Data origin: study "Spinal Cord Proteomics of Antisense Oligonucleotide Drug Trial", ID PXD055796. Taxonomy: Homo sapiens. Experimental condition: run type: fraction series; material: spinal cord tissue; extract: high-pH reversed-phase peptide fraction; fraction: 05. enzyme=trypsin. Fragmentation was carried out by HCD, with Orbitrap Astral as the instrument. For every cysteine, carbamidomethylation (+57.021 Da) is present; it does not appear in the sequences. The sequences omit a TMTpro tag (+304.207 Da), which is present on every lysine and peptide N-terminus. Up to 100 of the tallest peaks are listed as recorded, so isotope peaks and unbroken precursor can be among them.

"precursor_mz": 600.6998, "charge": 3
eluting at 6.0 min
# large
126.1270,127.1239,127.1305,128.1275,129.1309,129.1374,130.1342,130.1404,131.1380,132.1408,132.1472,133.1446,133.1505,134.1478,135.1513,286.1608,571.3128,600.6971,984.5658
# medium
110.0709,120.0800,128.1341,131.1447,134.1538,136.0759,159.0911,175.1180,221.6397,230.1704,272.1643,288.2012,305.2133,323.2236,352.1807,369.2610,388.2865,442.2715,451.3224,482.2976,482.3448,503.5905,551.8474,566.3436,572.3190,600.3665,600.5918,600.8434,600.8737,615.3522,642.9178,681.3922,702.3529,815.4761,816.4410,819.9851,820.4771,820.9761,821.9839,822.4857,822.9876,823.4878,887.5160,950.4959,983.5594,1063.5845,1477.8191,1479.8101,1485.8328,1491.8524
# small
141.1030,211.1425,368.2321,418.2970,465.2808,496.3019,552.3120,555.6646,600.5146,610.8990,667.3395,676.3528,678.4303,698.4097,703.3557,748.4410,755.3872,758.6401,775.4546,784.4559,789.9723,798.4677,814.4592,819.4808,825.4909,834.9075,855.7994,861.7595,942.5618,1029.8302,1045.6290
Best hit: KLIEQYELR
Certainty: high
Modifications: only the fixed ones
Mass error: -1.5 ppm
Matched intensity: 57%
Cleavages seen: 6 of 8
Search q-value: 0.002
Source protein: Alpha-taxilin (TXLNA, P40222)
Annotated peaks:
* 126.1270 = reporter ion
* 127.1239 = reporter ion
* 127.1305 = reporter ion
* 128.1275 = reporter ion
* 128.1341 = reporter ion
* 129.1309 = reporter ion
* 129.1374 = reporter ion
* 130.1342 = reporter ion
* 130.1404 = reporter ion
* 131.1380 = reporter ion
* 131.1447 = reporter ion
* 132.1408 = reporter ion
* 132.1472 = reporter ion
* 133.1446 = reporter ion
* 133.1505 = reporter ion
* 134.1478 = reporter ion
* 134.1538 = reporter ion
* 135.1513 = reporter ion
* 136.0759 = imm. Y
* 175.1180 = y1+
* 288.2012 = y2+
* 305.2133 = whole tag
* 369.2610 = b1++
* 482.3448 = b3++
* 600.6971 = precursor+++
* 610.8990 = b5++
* 748.4410 = b7-NH3++
* 950.4959 = y7+
* 1063.5845 = y8+